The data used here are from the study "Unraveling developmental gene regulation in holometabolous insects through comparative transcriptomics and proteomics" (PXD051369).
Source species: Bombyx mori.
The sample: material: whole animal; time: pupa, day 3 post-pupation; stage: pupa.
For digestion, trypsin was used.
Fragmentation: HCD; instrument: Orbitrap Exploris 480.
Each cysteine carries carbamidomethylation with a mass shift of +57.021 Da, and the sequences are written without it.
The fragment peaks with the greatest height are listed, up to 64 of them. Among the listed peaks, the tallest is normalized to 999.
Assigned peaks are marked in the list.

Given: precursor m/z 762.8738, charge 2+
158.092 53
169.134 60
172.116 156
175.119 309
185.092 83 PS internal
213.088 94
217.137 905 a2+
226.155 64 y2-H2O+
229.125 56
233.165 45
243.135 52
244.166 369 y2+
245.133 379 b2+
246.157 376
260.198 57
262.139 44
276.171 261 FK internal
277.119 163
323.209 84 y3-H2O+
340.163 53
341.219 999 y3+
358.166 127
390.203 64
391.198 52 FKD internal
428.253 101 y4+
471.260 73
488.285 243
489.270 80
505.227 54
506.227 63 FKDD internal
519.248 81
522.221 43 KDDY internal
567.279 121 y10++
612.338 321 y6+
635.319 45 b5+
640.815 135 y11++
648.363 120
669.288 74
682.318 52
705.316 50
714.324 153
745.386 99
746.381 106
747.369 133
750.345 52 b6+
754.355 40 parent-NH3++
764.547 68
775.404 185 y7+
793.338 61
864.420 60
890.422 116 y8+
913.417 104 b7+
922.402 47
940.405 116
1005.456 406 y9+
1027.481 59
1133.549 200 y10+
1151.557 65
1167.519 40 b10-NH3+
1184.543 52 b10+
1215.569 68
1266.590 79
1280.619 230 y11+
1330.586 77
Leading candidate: MIFKDDYPSSPPK
Probability: 99%
Formula: C70H105N15O21S | Error: +0.0 ppm | Intensity explained: 59% | Bond coverage: 9 of 12 | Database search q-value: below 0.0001 | Neutral mass: 1523.733 Da | Stretches of unproven order: M1-I2, P8-S9, P12-K13
Probably mixed in: VPDSTYEM(+15.99)VGGLDK/2 at m/z 763.86, with y2+ 262.14, y5+ 489.27, y8+ 864.42, y9+ 1027.48, y12+ 1330.59